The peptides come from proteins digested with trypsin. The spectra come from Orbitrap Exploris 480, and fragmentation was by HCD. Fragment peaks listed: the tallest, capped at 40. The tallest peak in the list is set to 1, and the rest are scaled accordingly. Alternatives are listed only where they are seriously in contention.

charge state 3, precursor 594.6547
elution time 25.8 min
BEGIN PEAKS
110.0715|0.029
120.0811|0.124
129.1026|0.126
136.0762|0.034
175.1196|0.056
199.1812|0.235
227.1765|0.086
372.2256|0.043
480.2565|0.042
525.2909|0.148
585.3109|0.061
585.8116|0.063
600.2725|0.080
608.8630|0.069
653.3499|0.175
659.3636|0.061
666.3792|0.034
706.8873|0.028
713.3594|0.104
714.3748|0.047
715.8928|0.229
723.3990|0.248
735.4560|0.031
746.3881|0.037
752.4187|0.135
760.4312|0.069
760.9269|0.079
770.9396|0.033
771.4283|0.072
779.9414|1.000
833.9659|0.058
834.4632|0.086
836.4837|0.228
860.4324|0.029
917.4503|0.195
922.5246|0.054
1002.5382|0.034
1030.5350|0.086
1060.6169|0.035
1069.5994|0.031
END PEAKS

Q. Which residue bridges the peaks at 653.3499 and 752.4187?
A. Gap of 99.0688 observed, consistent with residue mass 99.0684 for valine (V).

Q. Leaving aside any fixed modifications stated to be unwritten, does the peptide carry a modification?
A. Negative.

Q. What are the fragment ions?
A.
175.12 → y1
525.29 → y5
653.35 → y6
752.42 → y7
922.52 → y9
1069.60 → y10
600.27 → b5
713.36 → b6
860.43 → b7
917.45 → b8
1030.54 → b9
1002.54 → a9
110.07 → immonium H
120.08 → immonium F

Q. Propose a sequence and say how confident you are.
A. REDQALFGIVQGGVHR
How sure: secure
Also possible: none close

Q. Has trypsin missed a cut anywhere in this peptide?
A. Uncut after R1; total 1.

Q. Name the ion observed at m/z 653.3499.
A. Assignment for m/z 653.3499: y6, i.e. the last 6 residues (QGGVHR), charge 1+.

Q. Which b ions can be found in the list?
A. b5, b6, b7, b8 and b9.

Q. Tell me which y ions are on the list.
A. y1, y5, y6, y7, y9 and y10.